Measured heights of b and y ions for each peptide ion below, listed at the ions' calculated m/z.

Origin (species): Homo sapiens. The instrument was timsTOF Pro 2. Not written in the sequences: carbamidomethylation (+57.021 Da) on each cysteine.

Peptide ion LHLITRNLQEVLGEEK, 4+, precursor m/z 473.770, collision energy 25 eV
(251.150,509) b2+
(276.155,566) y2+
(364.234,428) b3+
(424.759,774) b7++
(462.219,659) y4+
(477.318,289) b4+
(481.301,480) b8++
(545.330,734) b9++
(575.304,1000) y5+
(609.851,526) b10++
(674.372,457) y6+
(708.378,566) y12++
(803.415,237) y7+
(848.510,324) b7+
(931.473,503) y8+
(961.594,347) b8+
(1218.695,283) b10+

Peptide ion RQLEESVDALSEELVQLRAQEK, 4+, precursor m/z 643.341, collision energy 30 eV
(276.155,106) y2+
(285.167,224) b2+
(372.188,127) b6++
(372.722,163) y6++
(398.251,134) b3+
(421.722,189) b7++
(436.751,176) y7++
(479.235,300) b8++
(486.285,408) y8++
(514.754,201) b9++
(527.294,220) b4+
(542.827,124) y9++
(571.296,263) b10++
(607.349,414) y10++
(631.352,117) y5+
(656.336,176) b5+
(671.870,442) y11++
(715.386,709) y12++
(743.368,719) b6+
(744.436,168) y6+
(771.928,261) y13++
(807.446,346) y14++
(842.437,294) b7+
(864.960,1000) y15++
(872.495,148) y7+
(914.494,132) y16++
(957.464,274) b8+
(958.010,166) y17++
(971.563,69) y8+
(1022.531,158) y18++
(1028.501,268) b9+
(1084.647,186) y9+
(1087.053,99) y19++
(1141.585,104) b10+
(1143.595,124) y20++
(1213.690,114) y10+

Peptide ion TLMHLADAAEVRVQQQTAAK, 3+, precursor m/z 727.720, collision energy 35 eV
(218.150,672) y2+
(346.180,861) b3+
(483.238,369) b4+
(564.828,1000) y10++
(596.323,426) b5+
(629.349,959) y11++
(654.840,729) b12++
(700.386,688) y13++
(793.418,853) y15++
(849.960,910) y16++
(853.424,524) b8+
(918.490,688) y17++
(924.461,582) b9+

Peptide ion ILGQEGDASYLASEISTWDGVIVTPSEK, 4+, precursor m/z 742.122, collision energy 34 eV
(387.224,958) y7++
(436.758,674) y8++
(460.240,468) y4+
(561.288,876) y5+
(660.356,1000) y6+
(709.862,740) y13++
(766.404,539) y14++
(773.440,870) y7+
(871.416,325) b9+
(929.530,266) y9+
(1034.479,485) b10+
(1044.557,485) y10+
(1147.563,379) b11+
(1218.600,83) b12+
(1341.643,53) y25++
(1434.675,118) b14+

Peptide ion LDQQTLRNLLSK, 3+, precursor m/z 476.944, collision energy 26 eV
(428.238,380) b7++
(472.798,562) y8++
(536.827,335) y9++
(541.801,218) b9++
(600.857,425) y10++
(641.859,140) b11++
(658.370,1000) y11++
(843.541,188) y7+
(944.589,152) y8+
(969.511,137) b8+
(1072.647,210) y9+
(1082.595,120) b9+

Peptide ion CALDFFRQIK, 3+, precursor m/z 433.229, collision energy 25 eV
(419.750,686) y6++
(477.264,571) y7++
(533.806,1000) y8++
(544.357,660) y4+
(569.324,649) y9++
(691.425,953) y5+
(838.493,450) y6+
(953.520,544) y7+

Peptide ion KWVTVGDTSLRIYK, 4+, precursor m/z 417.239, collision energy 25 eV
(498.280,368) y8++
(515.298,693) b4+
(526.790,807) y9++
(576.325,1000) y10++
(676.383,228) y12++
(692.445,816) y5+
(779.477,640) y6+
(1052.573,623) y9+

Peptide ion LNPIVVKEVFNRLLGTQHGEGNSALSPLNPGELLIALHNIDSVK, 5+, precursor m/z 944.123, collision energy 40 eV
(333.213,582) y3+
(438.271,624) b4+
(498.777,674) y9++
(537.340,979) b5+
(555.319,624) y10++
(636.408,567) b6+
(812.426,546) y7+
(897.535,582) b16++
(923.525,745) y17++
(925.510,1000) y8+
(972.052,397) y18++
(1015.568,582) y19++
(1058.605,447) b19++
(1072.110,589) y20++
(1107.628,667) y21++
(1109.631,184) y10+
(1123.126,773) b20++
(1151.637,603) b21++
(1208.658,319) b22++
(1222.715,128) y11+
(1252.174,589) b23++
(1335.799,255) y12+
(1387.751,64) b26++

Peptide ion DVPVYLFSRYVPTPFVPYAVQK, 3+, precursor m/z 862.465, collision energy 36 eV
(215.103,367) b2+
(312.155,665) b3+
(411.224,658) b4+
(445.277,304) y4+
(524.795,570) y9++
(539.290,620) b9++
(574.287,297) b5+
(620.822,500) b10++
(623.845,607) y11++
(670.356,823) b11++
(687.371,127) b6+
(705.393,797) y6+
(804.461,652) y7+
(834.440,196) b7+
(876.478,747) y15++
(950.012,899) y16++
(951.530,652) y8+
(1006.554,1000) y17++
(1048.583,291) y9+
(1106.578,437) b19++
(1137.620,646) y19++
(1186.146,513) y20++
(1240.636,728) b10+
(1246.683,348) y11+
(1339.704,652) b11+

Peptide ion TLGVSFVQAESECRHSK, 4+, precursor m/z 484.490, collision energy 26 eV
(272.160,43) b3+
(371.204,455) y3+
(452.209,464) y7++
(516.730,616) y8++
(527.305,284) y4+
(552.249,1000) y9++
(605.329,706) b6+
(616.278,801) y10++
(665.812,730) y11++
(903.410,204) y7+
(1032.453,142) y8+
(1103.490,204) y9+

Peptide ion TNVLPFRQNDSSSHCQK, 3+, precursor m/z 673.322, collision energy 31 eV
(216.098,596) b2+
(315.166,275) b3+
(417.182,665) y7++
(747.331,372) y12++
(795.858,1000) y13++
(828.473,312) b7+
(852.400,569) y14++
(901.934,449) y15++
(958.955,615) y16++

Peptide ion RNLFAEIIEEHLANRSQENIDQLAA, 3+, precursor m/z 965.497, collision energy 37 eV
(630.346,624) y6+
(676.852,661) b11++
(873.431,587) y8+
(1011.529,716) b17++
(1076.051,642) b18++
(1086.594,542) b9+
(1133.072,771) b19++
(1189.614,752) b20++
(1247.128,789) b21++
(1256.127,1000) y22++
(1311.157,881) b22++

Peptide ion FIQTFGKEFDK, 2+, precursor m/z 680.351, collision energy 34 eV
(261.160,318) b2+
(538.251,443) y4+
(666.346,328) y5+
(694.356,264) b6+
(723.367,1000) y6+
(822.451,388) b7+
(870.436,293) y7+
(971.483,284) y8+
(1099.542,323) y9+
(1213.589,289) b10+

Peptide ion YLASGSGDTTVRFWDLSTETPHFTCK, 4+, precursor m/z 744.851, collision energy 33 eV
(277.155,995) b2+
(346.663,567) y5++
(348.192,459) b3+
(435.224,361) b4+
(555.260,1000) y4+
(579.277,536) b6+
(636.299,619) b7+
(660.816,562) y11++
(692.318,438) y5+
(771.373,881) b14++
(789.371,448) y6+
(811.369,634) y13++
(890.419,433) y7+
(962.954,593) y15++
(1019.461,510) y8+
(1063.012,516) y17++
(1171.050,490) y19++
(1199.560,351) y20++
(1435.652,320) y12+